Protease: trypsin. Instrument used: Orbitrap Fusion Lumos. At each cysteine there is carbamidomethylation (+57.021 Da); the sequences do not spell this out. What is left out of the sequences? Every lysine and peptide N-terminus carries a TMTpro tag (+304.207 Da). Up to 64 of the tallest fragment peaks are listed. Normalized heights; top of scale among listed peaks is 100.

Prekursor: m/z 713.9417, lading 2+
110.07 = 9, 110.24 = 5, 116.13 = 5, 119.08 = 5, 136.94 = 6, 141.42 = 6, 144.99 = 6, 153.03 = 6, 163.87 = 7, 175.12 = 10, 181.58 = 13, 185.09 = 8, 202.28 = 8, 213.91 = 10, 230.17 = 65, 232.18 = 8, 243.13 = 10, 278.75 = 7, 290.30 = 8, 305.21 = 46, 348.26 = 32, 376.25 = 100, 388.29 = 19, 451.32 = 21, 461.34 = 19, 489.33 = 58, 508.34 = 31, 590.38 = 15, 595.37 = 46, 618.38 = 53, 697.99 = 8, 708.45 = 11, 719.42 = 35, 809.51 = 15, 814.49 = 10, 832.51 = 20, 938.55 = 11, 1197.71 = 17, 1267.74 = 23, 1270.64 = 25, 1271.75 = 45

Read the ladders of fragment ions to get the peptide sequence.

The precursor's neutral mass is 1425.869 Da, given m/z 713.9417 and charge 2+.

Reading the y ions from the C-terminus, with water plus a proton (19.018) as the start:
y1 451.32: +432.30 = K(+304.21)
y2 508.34: +57.02 = G
y3 595.37: +87.03 = S
y4 708.45: +113.08 = L/I
y5 809.51: +101.06 = T
y6 938.55: +129.04 = E
From the end of the y ladder to the whole peptide (MH+): 488.33 = maybe A + L/I, after taking off the terminal +304.21; order not shown

In the b series, reading runs from the N-terminus and begins at a proton (1.007):
b1 376.25: +375.24 = A with the terminal +304.21
b2 489.33: +113.08 = L/I
b3 618.38: +129.05 = E
b4 719.42: +101.04 = T
b5 832.51: +113.09 = L/I
What remains between the final b ion and the whole peptide (MH+, less water)? 576.36 = a gap, not read here

It matches AIETLSGK, which is 1425.869 Da by calculation. Note that the steps do not separate L from I.

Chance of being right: 0.99
Annotation: 451.32 y1, 508.34 y2, 595.37 y3, 708.45 y4, 809.51 y5, 938.55 y6, 376.25 b1, 489.33 b2, 618.38 b3, 719.42 b4, 832.51 b5, 814.49 b5-H2O, 348.26 a1, 461.34 a2, 590.38 a3, 243.13 IE internal, 305.21 tag ion